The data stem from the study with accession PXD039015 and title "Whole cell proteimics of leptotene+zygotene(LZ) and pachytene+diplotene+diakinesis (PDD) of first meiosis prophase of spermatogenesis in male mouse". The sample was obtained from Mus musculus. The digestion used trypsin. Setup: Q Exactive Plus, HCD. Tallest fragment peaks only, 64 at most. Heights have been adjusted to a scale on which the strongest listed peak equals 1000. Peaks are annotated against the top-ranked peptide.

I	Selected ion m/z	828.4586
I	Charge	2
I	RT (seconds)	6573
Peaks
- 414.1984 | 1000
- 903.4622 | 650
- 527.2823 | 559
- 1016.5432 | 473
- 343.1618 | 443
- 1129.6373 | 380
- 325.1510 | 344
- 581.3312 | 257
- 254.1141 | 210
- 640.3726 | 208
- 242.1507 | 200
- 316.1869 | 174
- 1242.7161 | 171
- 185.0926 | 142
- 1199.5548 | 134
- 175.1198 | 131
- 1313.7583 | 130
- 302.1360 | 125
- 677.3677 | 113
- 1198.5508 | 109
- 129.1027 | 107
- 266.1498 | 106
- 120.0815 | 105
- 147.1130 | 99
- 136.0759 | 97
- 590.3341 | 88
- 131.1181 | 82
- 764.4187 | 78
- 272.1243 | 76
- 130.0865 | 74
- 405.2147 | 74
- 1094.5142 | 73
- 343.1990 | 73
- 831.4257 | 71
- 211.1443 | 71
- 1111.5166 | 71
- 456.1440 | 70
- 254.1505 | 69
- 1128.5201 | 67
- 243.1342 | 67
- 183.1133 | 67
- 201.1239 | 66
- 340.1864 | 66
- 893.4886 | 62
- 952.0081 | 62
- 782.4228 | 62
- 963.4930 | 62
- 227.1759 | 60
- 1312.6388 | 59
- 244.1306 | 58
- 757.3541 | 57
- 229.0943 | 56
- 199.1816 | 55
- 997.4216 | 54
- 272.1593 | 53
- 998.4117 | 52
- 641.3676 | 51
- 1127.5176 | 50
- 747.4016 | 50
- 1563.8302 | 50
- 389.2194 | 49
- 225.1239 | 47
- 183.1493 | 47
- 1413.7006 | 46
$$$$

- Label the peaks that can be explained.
  y(1) 147.1130
y(5) 590.3341
y(6) 677.3677
y(8) 903.4622
y(9) 1016.5432
y(10) 1129.6373
y(11) 1242.7161
y(12) 1313.7583
b(2) 185.0926
b(3) 272.1243
b(4) 343.1618
b(5) 414.1984
b(6) 527.2823
b(7) 640.3726
y(1)-H2O 129.1027
y(1)-NH3 130.0865
y(3)-NH3 389.2194
b(3)-H2O 254.1141
b(4)-H2O 325.1510
a(3) 244.1306
int(LP-CO) 183.1493
int(LI-CO) 199.1816
int(LP) 211.1443
int(LI) 227.1759
int(LPE) 340.1864
int(SAAL) 343.1990

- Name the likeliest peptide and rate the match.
  (ac)-AASAALILPESPSMKK - near certain, 99%

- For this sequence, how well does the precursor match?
  The expected m/z is 828.4555, making the error +3.8 ppm.